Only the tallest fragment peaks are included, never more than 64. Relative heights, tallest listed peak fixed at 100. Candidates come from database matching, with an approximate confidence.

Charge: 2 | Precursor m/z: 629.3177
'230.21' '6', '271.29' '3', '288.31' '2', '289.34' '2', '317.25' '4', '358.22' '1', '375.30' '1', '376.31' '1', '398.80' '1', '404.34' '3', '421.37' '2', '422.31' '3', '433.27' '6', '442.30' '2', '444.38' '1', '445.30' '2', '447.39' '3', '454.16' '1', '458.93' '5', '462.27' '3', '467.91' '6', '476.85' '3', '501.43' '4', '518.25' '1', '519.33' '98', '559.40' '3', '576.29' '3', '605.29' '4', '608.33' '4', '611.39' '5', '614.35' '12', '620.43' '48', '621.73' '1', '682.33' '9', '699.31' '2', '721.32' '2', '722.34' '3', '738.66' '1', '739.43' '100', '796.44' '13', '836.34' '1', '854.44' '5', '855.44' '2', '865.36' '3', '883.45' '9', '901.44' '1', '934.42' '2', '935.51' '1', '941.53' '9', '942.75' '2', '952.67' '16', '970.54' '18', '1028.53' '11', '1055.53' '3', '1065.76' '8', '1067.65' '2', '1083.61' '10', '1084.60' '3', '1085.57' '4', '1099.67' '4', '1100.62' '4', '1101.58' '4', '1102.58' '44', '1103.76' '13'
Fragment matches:
m/z 288.31: y2 +IR
m/z 375.30: y3 +S
m/z 576.29: y5 +NS
m/z 739.43: y6 +Y
m/z 854.44: y7 +D
m/z 941.53: y8 +S
m/z 317.25: b1 +[+229.1629]-S
m/z 404.34: b2 +S
m/z 519.33: b3 +D
m/z 682.33: b4 +Y
m/z 796.44: b5 +N
m/z 883.45: b6 +S
m/z 970.54: b7 +S
m/z 1083.61: b8 +I
m/z 271.29: y2-NH3
m/z 445.30: y4-NH3
m/z 559.40: y5-NH3
m/z 722.34: y6-NH3
m/z 501.43: b3-H2O
m/z 865.36: b6-H2O
m/z 620.43: precursor-H2O²⁺
m/z 1084.60: b8 13C
Hits:
1. [+229.1629]-SSDYNSSIR | firm
Modifications: a TMT 6/10/11-plex tag on the N-terminus; Theoretical neutral mass: 1256.6200 Da; Mass error: +0.7 ppm; Matched intensity: 63%; Observed mass: 1256.621 Da; Residues whose order the peaks leave open: none

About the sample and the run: Species sampled: Paratrimastix pyriformis. Conditions of this sample: material: cells; tmt channels: differential centrifugation subcellular fractions (LOPIT). The digestion used trypsin. Spectra from Orbitrap Fusion, fragmentation method CID. Fragment tolerance: 0.5 m/z.